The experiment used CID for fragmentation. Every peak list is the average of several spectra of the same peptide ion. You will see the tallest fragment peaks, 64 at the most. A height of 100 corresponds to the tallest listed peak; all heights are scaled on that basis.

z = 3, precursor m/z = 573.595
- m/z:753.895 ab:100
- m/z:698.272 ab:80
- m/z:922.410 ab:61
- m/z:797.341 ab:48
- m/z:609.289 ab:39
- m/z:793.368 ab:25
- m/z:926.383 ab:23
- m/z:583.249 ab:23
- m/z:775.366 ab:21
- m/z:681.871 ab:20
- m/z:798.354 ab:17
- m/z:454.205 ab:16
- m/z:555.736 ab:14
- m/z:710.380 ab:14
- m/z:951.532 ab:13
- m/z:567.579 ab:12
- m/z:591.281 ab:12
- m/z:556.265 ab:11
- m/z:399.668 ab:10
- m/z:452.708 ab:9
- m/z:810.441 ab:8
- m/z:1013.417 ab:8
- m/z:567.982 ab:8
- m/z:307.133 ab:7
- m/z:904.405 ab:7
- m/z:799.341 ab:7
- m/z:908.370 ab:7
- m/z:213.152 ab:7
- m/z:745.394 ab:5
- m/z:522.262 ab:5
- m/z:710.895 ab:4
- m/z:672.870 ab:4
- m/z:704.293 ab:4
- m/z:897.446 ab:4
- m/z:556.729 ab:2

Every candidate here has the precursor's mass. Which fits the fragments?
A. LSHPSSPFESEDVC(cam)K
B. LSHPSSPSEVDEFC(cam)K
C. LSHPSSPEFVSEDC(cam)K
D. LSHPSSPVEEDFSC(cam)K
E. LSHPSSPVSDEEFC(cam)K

Candidate B.

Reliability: 99%
Assigned peaks:
307.133 → y2
454.205 → y3
583.249 → y4
698.272 → y5
797.341 → y6
926.383 → y7
1013.417 → y8
555.736 → y9²⁺
522.262 → b5
609.289 → b6
793.368 → b8
922.410 → b9
908.370 → y7-H2O
591.281 → b6-H2O
775.366 → b8-H2O
904.405 → b9-H2O
452.708 → b9-H2O²⁺
567.579 → precursor-H2O³⁺
798.354 → y6 iso1